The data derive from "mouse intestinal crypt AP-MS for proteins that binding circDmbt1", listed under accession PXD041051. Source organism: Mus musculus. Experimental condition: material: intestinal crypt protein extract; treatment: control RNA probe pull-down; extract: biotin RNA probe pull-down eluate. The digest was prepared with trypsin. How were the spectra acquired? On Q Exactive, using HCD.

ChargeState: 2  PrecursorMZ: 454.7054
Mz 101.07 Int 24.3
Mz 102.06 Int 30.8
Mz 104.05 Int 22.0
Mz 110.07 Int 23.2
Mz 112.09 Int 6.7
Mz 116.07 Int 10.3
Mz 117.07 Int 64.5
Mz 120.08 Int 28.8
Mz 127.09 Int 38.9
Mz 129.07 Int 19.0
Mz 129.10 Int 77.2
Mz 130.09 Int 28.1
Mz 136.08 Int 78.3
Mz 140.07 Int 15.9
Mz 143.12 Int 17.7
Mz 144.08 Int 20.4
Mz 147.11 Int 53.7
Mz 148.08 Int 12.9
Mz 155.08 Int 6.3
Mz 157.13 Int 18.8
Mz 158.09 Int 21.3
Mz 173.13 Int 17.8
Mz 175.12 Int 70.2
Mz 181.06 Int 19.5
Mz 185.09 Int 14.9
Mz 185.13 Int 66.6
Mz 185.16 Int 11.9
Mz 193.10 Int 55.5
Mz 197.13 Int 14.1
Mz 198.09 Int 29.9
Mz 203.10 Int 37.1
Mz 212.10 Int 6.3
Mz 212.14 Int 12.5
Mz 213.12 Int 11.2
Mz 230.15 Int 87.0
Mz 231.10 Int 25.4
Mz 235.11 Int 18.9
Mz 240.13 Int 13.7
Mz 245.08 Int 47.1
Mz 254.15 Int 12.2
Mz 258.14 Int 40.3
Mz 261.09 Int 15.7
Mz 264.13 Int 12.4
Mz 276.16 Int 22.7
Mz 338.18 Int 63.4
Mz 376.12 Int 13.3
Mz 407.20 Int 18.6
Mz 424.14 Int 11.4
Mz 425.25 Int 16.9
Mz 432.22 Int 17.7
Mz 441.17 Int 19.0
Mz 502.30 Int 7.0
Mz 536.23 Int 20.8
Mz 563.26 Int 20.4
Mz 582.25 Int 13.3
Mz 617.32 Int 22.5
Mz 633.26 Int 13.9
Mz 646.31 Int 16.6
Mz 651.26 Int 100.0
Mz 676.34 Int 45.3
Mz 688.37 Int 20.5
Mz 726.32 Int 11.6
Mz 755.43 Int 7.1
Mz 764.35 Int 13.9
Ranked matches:
1. [Carbamidomethyl]-SLDEMEK | moderate
Measured neutral mass: 907.396 Da
Explained peaks: 102.06 -> imm. E, 104.05 -> imm. M, 117.07 -> a1+, 129.10 -> y1-H2O+, 130.09 -> y1-NH3+, 147.11 -> y1+, 230.15 -> a2+, 240.13 -> b2-H2O+, 258.14 -> b2+, 276.16 -> y2+, 376.12 -> internal DEM, 407.20 -> y3+, 536.23 -> y4+, 633.26 -> b5+, 651.26 -> y5+, 764.35 -> y6+